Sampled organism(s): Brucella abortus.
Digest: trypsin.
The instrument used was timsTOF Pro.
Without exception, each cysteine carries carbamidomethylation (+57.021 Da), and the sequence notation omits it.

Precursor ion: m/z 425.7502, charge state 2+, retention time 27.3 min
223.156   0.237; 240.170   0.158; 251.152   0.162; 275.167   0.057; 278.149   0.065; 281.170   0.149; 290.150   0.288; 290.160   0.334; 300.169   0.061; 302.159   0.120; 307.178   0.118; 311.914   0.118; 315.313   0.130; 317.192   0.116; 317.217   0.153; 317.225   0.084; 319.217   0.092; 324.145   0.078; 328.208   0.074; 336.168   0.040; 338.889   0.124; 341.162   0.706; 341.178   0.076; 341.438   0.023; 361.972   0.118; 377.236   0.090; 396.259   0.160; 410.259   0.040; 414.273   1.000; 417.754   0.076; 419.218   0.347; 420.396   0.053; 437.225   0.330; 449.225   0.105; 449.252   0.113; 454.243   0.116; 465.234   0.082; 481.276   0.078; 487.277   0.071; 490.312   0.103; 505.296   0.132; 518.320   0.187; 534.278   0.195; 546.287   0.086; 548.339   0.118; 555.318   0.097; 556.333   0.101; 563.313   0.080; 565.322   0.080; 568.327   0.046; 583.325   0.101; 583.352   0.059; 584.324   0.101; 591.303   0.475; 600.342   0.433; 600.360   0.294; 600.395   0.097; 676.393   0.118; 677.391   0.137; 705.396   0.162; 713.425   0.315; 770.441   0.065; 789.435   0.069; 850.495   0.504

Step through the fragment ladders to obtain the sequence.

Neutral mass 849.486 Da (precursor m/z 425.7502, 2+).

Reading the y ions from the C-terminus, with water plus a proton (19.018) as the start:
y ion 317.217: +298.199 = a gap, left open
y ion 414.273: +97.056 = P
y ion 600.342: +186.069 = W
y ion 713.425: +113.083 = L/I
Beyond the last y ion, up to the whole peptide (MH+): 137.07 = H

Series: b; read from: N-terminus; start: a proton (1.007):
b2 251.152: +250.145 = a gap (could be H + L/I, in either order)
b3 437.225: +186.073 = W
b4 534.278: +97.053 = P
b5 591.303: +57.025 = G
Step from the last b ion to MH+ less water: 241.18 = a gap (could be K + L/I, in either order)

These steps get as far as HLWPG[gap 241.18], leaving the gaps open. Mass does not tell L from I, so L stands for either.

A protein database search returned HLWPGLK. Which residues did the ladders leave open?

LK accounts for the 241.18 gap (calc. 241.179).
Total: 849.486 Da calculated, 849.486 Da from the precursor.

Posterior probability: 99%
Peak labels: 223.156 a2; 251.152 b2; 317.217 y3; 341.162 internal WPG; 396.259 y4-H2O; 414.273 y4; 419.218 b3-H2O; 437.225 b3; 454.243 internal LWPG; 534.278 b4; 583.325 y5-NH3; 591.303 b5; 600.342 y5; 713.425 y6